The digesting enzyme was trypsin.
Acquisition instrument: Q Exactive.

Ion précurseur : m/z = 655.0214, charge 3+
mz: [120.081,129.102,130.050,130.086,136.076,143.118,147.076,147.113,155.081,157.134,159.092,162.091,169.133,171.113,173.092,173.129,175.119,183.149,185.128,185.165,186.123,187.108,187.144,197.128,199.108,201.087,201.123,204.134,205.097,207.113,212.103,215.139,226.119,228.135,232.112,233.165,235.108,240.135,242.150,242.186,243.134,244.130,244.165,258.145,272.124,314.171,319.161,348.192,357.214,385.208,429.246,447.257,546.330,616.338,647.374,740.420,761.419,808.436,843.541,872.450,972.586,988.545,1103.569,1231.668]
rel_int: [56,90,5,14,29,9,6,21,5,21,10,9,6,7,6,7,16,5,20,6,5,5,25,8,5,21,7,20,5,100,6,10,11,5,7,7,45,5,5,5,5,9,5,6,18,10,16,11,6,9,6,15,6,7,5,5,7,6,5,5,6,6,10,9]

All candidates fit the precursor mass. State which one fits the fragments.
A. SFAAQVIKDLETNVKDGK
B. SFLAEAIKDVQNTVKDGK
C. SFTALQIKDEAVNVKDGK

Choose B, SFLAEAIKDVQNTVKDGK.

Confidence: secure, 99%
Explained peaks: {"147.113": "y1", "204.134": "y2", "319.161": "y3", "447.257": "y4", "546.330": "y5", "647.374": "y6", "761.419": "y7", "988.545": "y9", "1103.569": "y10", "1231.668": "y11", "616.338": "y11^2+", "808.436": "y15^2+", "235.108": "b2", "348.192": "b3", "129.102": "y1-18", "130.086": "y1-17", "186.123": "y2-18", "187.108": "y2-17", "429.246": "y4-18", "872.450": "y8-17", "207.113": "a2", "157.134": "int(LA-28)", "173.092": "int(AE-28)", "173.129": "int(TV-28)", "185.128": "int(LA)", "201.087": "int(AE)", "201.123": "int(TV)", "228.135": "int(VQ)", "242.186": "int(IK)", "244.130": "int(KD)", "272.124": "int(AEA)", "314.171": "int(LAE)", "357.214": "int(IKD)", "385.208": "int(LAEA)", "120.081": "imm(F)"}